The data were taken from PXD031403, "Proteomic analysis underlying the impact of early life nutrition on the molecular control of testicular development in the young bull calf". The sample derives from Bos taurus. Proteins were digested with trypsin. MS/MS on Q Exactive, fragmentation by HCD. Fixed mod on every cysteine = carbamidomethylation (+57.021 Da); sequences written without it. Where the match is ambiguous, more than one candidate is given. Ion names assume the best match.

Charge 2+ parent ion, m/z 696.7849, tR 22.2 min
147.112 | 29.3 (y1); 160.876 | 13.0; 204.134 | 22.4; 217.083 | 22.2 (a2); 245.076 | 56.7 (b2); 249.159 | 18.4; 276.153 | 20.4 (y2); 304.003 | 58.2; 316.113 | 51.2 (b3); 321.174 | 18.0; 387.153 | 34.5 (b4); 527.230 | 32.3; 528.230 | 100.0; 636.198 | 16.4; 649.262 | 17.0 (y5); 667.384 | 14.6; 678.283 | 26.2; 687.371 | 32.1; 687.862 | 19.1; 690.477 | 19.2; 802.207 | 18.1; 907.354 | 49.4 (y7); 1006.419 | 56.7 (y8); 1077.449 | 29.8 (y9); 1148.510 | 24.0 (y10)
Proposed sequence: DEAAVEEEEDEK
ID confidence: confident, 99%
Competing matches: none close
Mods: none
Chemical formula: C55H85N13O29
Mass error: -1.7 ppm
Share of listed intensity explained: 49%
Cleavages seen: 7 of 11
Species: Bos taurus
Order not fixed by the main ion series: D1-E2, E8-D10